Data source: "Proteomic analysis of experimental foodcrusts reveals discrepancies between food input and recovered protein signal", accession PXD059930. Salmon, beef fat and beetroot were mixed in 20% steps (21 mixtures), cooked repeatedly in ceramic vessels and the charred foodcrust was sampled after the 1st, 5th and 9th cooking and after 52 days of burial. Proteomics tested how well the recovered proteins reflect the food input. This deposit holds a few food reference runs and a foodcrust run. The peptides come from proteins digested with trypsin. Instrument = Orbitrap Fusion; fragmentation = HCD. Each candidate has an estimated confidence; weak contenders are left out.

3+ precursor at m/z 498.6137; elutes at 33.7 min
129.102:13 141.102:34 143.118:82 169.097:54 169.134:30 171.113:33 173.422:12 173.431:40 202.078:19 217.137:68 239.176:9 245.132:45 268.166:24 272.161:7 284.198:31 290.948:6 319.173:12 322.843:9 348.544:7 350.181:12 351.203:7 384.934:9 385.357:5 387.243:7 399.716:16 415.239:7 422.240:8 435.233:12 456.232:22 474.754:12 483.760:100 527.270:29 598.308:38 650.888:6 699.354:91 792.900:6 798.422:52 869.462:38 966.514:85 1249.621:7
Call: AVLMIPAVTAAHSGR
Certainty: high
Mods: none
Molecular formula: C65H112N20O18S
Monoisotopic mass: 1492.8184 Da
Mass error: +0.6 ppm
Intensity explained: 83%
Backbone bonds with an ion: 11 of 14
What each peak is: internal-PA-CO = 141.102 | a(2)+ = 143.118 | internal-PA = 169.097 | b(2)+ = 171.113 | internal-LM-CO = 217.137 | internal-LM = 245.132 | internal-PAV = 268.166 | internal-AVT = 272.161 | b(3)+ = 284.198 | y(3)+ = 319.173 | y(7)++ = 350.181 | a(4)+ = 387.243 | y(8)++ = 399.716 | b(4)+ = 415.239 | y(9)++ = 435.233 | y(4)+ = 456.232 | y(10)-H2O++ = 474.754 | y(10)++ = 483.760 | y(5)+ = 527.270 | y(6)+ = 598.308 | y(7)+ = 699.354 | y(8)+ = 798.422 | y(9)+ = 869.462 | y(10)+ = 966.514